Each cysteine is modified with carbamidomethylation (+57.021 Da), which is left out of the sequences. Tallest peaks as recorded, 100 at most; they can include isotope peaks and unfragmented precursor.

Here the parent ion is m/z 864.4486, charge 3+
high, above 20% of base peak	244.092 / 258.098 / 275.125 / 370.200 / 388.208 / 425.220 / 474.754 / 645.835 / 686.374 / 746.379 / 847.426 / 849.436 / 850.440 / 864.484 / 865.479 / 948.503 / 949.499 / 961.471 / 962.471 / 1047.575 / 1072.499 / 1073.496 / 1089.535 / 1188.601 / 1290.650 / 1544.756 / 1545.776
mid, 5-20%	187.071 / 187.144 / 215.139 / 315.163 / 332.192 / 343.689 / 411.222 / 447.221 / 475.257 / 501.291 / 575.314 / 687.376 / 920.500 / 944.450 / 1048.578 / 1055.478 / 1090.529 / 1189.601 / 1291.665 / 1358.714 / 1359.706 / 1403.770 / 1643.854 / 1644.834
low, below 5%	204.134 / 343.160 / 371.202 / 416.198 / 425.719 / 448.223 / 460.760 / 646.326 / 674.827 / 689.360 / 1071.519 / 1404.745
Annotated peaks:
mz,ion
204.134,y2+
332.192,y3+
447.221,y4+
575.314,y5+
689.360,y6+
746.379,y7+
847.426,y8+
961.471,y9+
1089.535,y10+
1188.601,y11+
1358.714,y13+
1544.756,y15+
1643.854,y16+
275.125,b2+
388.208,b3+
501.291,b4+
686.374,b6+
343.689,b6++
849.436,b7+
425.220,b7++
948.503,b8+
474.754,b8++
1047.575,b9+
1290.650,b12+
645.835,b12++
1403.770,b13+
315.163,y3-NH3+
944.450,y9-NH3+
1071.519,y10-H2O+
1072.499,y10-NH3+
370.200,b3-H2O+
187.071,GE internal
244.092,DQ internal
343.160,VGEG internal
371.202,b3-H2O+ M+1
425.719,b7++ M+1
448.223,y4+ M+1
475.257,b8++ M+1
687.376,b6+ M+1
850.440,b7+ M+1
949.499,b8+ M+1
962.471,y9+ M+1
1048.578,b9+ M+1
1073.496,y10-NH3+ M+1
1090.529,y10+ M+1
1189.601,y11+ M+1
1359.706,y13+ M+1
Leading candidate: HHIIGQYVVGEGLVQNTGNKDQGK
Conf.: very strong, 99%
Competing matches: none in contention
Calculated mass: 2590.3252 Da
Backbone bonds with an ion: 19 of 23
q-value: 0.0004
From protein: NADH dehydrogenase [ubiquinone] 1 alpha subcomplex subunit 6 (At3g12260, Q9LHI0)
Location: 97-120
Species: Arabidopsis thaliana
Observed mass: 2590.324 Da

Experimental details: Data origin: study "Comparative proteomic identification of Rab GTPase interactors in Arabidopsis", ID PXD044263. This sample is of Arabidopsis thaliana origin. Conditions of this sample: strain: Col-0; material: roots; treatment: naphthyl acetic acid; dose: 5 µM; time: 3 days after treatment (17 days growth); medium: 0.3x Murashige and Skoog, 1% sucrose, liquid; extract: anti-GFP co-immunoprecipitation of crosslinked microsomes. Proteolytic enzyme: trypsin. Acquisition was done on Q Exactive.